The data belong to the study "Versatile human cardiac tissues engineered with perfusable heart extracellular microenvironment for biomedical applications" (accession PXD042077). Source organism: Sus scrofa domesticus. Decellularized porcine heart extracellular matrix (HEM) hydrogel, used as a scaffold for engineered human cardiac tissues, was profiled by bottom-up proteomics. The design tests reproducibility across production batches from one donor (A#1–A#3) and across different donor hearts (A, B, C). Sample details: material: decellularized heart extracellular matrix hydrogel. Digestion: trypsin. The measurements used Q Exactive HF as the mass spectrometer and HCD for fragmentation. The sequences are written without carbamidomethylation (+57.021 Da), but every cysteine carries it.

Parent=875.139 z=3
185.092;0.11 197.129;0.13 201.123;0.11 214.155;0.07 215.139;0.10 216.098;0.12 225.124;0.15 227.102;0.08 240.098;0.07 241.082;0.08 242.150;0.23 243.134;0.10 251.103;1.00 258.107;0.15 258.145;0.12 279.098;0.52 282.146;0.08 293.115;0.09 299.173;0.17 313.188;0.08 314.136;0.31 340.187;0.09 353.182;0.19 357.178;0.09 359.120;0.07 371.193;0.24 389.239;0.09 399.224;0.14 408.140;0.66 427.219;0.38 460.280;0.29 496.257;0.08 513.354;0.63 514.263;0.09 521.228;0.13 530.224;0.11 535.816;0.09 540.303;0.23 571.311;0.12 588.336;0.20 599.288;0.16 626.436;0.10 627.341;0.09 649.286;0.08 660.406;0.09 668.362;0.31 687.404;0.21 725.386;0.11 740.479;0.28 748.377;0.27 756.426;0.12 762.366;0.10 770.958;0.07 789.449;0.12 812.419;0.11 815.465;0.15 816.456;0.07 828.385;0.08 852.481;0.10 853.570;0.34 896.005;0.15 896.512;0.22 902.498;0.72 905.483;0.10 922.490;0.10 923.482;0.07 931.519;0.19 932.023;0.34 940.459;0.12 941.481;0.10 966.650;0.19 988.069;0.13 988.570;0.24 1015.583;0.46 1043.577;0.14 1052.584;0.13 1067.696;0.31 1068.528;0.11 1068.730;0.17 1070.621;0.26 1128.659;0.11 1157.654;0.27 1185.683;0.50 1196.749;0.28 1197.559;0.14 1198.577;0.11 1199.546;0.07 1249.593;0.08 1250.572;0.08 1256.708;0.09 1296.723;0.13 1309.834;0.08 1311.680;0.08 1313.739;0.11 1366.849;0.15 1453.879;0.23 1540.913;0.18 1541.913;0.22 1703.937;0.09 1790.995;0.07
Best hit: DYELQLASYSSGLETLLNIPIKR (0.99)
Modified residues: none
Molecular formula: C118H191N29O38
Calculated monoisotopic mass: 2622.3905 Da
Intensity explained: 43%
Backbone bonds with an ion: 18 of 22
Neutral mass: 2622.395 Da
Assigned peaks: 513.354 (y4) | 626.436 (y5) | 740.479 (y6) | 853.570 (y7) | 966.650 (y8) | 1067.696 (y9) | 1196.749 (y10) | 1309.834 (y11) | 1366.849 (y12) | 1453.879 (y13) | 1540.913 (y14) | 770.958 (y14^2+) | 852.481 (y15^2+) | 1790.995 (y16) | 896.005 (y16^2+) | 931.519 (y17^2+) | 988.069 (y18^2+) | 279.098 (b2) | 408.140 (b3) | 521.228 (b4) | 649.286 (b5) | 762.366 (b6) | 1043.577 (y19-NH3^2+) | 251.103 (a2) | 258.145 (int(SGL)) | 313.188 (int(QLA)) | 353.182 (int(ELQ-H2O)) | 371.193 (int(ELQ)) | 896.512 (y16^2+ isotope) | 932.023 (y17^2+ isotope) | 988.570 (y18^2+ isotope) | 1541.913 (y14 isotope)
Probably co-isolated: SPEILQGSQQELQGLLSQVQALEK, charge 3, m/z 875.14; its peaks: 185.092 (b2) | 314.136 (b3) | 389.239 (y3) | 427.219 (b4) | 460.280 (y4) | 540.303 (b5) | 588.336 (y5) | 668.362 (b6) | 687.404 (y6) | 725.386 (b7) | 812.419 (b8) | 815.465 (y7) | 902.498 (y8) | 1015.583 (y9) | 1068.528 (b10) | 1128.659 (y10) | 1185.683 (y11) | 1313.739 (y12)